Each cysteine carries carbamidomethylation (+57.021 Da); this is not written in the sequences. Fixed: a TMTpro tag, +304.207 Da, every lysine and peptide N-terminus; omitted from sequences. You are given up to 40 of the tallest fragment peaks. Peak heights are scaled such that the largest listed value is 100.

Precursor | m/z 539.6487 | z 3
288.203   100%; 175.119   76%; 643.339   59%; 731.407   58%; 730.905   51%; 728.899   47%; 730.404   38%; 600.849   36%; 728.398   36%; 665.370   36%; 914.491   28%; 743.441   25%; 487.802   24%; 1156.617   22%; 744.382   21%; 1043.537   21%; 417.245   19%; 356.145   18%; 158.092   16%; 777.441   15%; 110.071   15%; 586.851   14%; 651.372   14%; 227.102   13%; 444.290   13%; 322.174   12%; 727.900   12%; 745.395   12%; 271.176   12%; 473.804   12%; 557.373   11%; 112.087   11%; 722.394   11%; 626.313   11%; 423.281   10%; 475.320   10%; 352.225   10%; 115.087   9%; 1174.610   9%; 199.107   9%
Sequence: RIEGLTPEEIR
Match confidence: 0.99
Monoisotopic mass: 1615.9218 Da
Error: +1.5 ppm
Explained intensity: 61%
From protein: Katanin p60 ATPase-containing subunit A1 (KATNA1, O75449)
Position in protein: 436-446
Neutral mass: 1615.924 Da
Order not fixed by the main ion series: G4-L5, P7-E8
Peak assignments: {"imm(R-NH3)": 112.087, "y1-NH3": 158.092, "y1": 175.119, "int. TP": 199.107, "int. PE": 227.102, "y2-NH3": 271.176, "y2": 288.203, "y5++": 322.174, "b3++": 352.225, "int. PEE": 356.145, "y3": 417.245, "b6++": 487.802, "b2-NH3": 557.373, "b8++": 600.849, "y5-NH3": 626.313, "y5": 643.339, "b9++": 665.370, "b4-NH3": 743.441, "y6": 744.382, "y8": 914.491, "y9": 1043.537, "y10": 1156.617}

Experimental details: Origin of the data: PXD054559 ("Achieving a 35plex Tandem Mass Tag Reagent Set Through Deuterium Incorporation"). Species sampled: Homo sapiens. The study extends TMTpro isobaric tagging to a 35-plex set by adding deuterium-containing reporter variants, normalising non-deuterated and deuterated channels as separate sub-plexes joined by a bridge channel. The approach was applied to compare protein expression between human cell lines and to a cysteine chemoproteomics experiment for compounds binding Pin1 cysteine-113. Sample conditions: material: cells. The sample was digested using trypsin. Peptides were fragmented with HCD.